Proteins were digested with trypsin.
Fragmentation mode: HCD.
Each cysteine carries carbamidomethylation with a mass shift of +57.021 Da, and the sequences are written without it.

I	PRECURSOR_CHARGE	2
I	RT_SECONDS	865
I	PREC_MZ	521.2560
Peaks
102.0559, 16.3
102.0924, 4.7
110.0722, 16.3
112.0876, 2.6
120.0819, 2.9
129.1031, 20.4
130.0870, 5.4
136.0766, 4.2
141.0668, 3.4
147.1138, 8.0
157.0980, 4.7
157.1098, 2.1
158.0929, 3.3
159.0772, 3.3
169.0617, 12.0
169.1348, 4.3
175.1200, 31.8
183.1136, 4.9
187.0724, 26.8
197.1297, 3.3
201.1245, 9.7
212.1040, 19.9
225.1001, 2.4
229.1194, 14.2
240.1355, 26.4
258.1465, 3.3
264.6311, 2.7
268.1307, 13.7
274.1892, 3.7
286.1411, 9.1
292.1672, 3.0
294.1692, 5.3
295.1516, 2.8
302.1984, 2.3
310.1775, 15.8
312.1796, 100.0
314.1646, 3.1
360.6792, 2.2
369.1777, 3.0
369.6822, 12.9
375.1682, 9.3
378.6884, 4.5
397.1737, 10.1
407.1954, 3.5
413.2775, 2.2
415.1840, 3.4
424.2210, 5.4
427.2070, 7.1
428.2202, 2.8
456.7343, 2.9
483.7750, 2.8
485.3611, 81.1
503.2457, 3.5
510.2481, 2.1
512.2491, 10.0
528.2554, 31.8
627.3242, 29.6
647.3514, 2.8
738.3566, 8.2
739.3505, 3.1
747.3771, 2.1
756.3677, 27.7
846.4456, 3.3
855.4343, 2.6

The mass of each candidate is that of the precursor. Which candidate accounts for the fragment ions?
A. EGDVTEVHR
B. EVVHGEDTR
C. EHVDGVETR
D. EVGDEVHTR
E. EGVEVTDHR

E = EGVEVTDHR. b and y ions with a match: 6 for A, 4 for B, 2 for C, 7 for D and 15 for E.

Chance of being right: 0.99
Annotated peaks:
y1 175.1200
y2 312.1796
y3 427.2070
y4 528.2554
y4(2+) 264.6311
y5 627.3242
y5(2+) 314.1646
y6 756.3677
y6(2+) 378.6884
y7 855.4343
y7(2+) 428.2202
y8(2+) 456.7343
b2 187.0724
b3 286.1411
b4 415.1840
y1-18 157.1098
y1-17 158.0929
y2-18 294.1692
y2-17 295.1516
y4-18 510.2481
y6-18 738.3566
y6-18(2+) 369.6822
b2-18 169.0617
b3-18 268.1307
b4-18 397.1737
a1 102.0559
a2 159.0772
a3 258.1465
precursor-18(2+) 512.2491
int(GV-28) 129.1031
int(GV) 157.0980
int(VT-18) 183.1136
int(VT) 201.1245
int(VE) 229.1194
imm(H) 110.0722
imm(R-17) 112.0876